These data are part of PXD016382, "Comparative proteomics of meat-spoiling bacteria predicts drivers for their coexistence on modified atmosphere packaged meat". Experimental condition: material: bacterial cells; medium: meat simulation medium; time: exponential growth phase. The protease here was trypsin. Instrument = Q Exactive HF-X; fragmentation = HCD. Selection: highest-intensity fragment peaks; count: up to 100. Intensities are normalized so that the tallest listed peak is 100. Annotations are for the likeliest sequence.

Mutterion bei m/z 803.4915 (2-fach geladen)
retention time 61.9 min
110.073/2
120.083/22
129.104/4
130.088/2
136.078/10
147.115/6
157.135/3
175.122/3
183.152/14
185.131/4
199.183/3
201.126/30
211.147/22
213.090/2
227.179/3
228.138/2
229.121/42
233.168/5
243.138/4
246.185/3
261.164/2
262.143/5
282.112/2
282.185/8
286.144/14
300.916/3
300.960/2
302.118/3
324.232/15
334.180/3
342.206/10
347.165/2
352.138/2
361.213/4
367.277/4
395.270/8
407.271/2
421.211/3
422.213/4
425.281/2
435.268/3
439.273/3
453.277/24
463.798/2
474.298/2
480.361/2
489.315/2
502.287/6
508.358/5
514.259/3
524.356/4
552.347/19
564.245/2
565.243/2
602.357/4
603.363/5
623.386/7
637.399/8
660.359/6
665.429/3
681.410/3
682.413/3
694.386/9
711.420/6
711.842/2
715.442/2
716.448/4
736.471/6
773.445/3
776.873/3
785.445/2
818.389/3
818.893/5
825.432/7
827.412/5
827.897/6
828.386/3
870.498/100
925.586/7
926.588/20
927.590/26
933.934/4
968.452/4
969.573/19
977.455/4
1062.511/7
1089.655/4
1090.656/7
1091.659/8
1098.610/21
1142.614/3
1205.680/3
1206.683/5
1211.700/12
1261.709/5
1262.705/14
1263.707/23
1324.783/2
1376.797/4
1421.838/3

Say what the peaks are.
y(1) +R (175.122); y(4) +PVM (502.287); y(6) +GT (660.359); y(7) +L (773.445); y(8) +P (870.498); y(9) +V (969.573); y(10) +E (1098.610); y(11) +L (1211.700); y(12) +L (1324.783); y(13) +P (1421.838); y(13)²⁺ (711.420); b(2) +IA (185.131); b(3) +P (282.185); b(4) +L (395.270); b(5) +L (508.358); b(6) +E (637.399); b(7) +V (736.471); a(2) (157.135); a(4) (367.277); a(5) (480.361); int PLL (324.232); int LEV (342.206); int PLLE (453.277); int PLLEV (552.347)

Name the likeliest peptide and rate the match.
IAPLLEVPLGTPVMR - fairly confident, 90%

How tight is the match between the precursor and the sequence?
Expected m/z 803.4735; deviation +22.4 ppm.

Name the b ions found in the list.
b2, b3, b4, b5, b6 and b7.

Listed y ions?
y1, y4, y6, y7, y8, y9, y10, y11, y12 and y13.

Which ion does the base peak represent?
You are looking at y(8) at m/z 870.498, which corresponds to the last 8 residues (PLGTPVMR), charge 1+.